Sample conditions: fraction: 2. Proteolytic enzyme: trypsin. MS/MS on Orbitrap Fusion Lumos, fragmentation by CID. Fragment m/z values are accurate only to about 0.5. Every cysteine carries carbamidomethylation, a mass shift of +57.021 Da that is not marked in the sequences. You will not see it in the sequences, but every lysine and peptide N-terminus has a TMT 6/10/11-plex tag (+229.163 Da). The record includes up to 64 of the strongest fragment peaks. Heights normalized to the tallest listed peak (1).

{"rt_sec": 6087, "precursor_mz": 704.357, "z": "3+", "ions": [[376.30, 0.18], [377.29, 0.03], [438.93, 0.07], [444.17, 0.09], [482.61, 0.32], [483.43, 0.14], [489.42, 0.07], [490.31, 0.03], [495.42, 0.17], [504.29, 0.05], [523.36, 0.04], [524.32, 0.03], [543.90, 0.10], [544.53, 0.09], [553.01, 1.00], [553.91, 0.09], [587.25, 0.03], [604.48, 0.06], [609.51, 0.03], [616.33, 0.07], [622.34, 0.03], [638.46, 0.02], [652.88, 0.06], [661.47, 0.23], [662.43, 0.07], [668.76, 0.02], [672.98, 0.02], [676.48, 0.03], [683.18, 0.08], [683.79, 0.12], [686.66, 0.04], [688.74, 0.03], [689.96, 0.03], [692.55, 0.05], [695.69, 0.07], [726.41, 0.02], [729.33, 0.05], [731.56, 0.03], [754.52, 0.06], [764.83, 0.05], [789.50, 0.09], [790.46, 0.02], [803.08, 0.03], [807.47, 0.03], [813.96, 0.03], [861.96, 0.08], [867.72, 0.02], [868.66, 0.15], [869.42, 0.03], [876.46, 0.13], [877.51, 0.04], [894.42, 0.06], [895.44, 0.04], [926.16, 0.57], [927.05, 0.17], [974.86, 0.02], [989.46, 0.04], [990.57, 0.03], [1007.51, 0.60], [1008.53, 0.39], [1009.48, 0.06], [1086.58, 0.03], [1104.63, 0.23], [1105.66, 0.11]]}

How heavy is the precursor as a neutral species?
2110.049 Da, where the mass equals 3 times (m/z − 1.00728).

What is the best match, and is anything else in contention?
- MEADMSIPSMQGDLK | high, 99%

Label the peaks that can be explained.
y(1) (376.30), y(1) isotope (377.29), y(2) (489.42), b(7)-H2O²⁺ or y(7)-H2O²⁺ (495.42), b(8)-H2O²⁺ or y(8)-H2O²⁺ (543.90), y(8)²⁺ or b(8)²⁺ (553.01), y(3) (604.48), y(9)²⁺ (609.51), y(4) (661.47), y(4) isotope (662.43), b(4) (676.48), y(5) (789.50), y(5) isotope (790.46), b(5) (807.47), b(14)²⁺ (868.66), b(6) (894.42), b(6) isotope (895.44), b(7) or y(7) (1007.51), y(8) or b(8) (1104.63)

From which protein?
Protein AHNAK2 (AHNAK2, Q8IVF2), residues 4493 to 4507.

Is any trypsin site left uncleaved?
Zero.